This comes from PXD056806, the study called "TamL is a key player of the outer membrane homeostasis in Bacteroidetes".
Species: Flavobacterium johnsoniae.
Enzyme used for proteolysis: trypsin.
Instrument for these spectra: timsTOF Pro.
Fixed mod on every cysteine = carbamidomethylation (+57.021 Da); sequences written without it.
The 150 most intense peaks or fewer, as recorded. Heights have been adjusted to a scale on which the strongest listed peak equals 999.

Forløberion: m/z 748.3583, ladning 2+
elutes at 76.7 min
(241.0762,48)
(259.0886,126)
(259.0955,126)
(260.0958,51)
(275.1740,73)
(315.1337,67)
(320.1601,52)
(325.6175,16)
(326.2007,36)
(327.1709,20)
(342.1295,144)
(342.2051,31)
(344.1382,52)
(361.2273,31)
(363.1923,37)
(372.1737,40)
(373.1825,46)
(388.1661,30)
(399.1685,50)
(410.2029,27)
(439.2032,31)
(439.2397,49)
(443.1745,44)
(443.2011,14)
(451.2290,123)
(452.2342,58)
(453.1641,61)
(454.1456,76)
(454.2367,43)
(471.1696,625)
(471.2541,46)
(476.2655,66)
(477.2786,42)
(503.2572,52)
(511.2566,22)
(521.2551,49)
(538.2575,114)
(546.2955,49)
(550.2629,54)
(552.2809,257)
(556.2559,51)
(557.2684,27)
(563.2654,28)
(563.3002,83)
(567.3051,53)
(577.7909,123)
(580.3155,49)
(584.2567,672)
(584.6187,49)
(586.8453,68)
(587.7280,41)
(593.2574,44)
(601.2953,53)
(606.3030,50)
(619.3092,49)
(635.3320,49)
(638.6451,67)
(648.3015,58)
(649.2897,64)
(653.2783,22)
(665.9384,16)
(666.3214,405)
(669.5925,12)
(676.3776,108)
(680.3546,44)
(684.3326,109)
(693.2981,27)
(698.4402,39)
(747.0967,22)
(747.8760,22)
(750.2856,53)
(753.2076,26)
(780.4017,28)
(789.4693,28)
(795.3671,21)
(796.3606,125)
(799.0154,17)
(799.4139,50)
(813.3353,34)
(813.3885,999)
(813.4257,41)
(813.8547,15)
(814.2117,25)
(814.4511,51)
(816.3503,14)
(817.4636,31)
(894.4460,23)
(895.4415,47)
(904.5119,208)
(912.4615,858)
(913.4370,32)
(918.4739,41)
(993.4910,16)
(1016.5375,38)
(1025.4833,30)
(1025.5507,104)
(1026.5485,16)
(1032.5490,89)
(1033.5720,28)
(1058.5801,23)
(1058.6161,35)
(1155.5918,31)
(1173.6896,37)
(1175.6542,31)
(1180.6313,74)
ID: [-17.0265]-QTEELVFNTFER (99%)
Backbone bonds with an ion: 7 of 11; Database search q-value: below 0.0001; Protein: Uncharacterized protein (Fjoh_4154, A5FCA6); Location: 90-101; Organism: Flavobacterium johnsoniae; Observed mass: 1494.702 Da; Order not shown by the fragments: Q1-E3, F10-R12
Ions assigned: 342.13 b3; 342.21 int. ELV; 372.17 int. EEL; 443.17 a4; 451.23 y3; 452.23 y3 13C; 453.16 b4-H2O; 454.15 b4-NH3; 471.17 b4; 552.28 y4; 577.79 y9(2+); 584.26 b5; 648.30 y5-H2O; 649.29 y5-NH3; 666.32 y5; 684.33 y11-NH3(2+); 795.37 y6-H2O; 796.36 y6-NH3; 813.39 y6; 894.45 y7-H2O; 895.44 y7-NH3; 912.46 y7; 1025.55 y8; 1026.55 y8 13C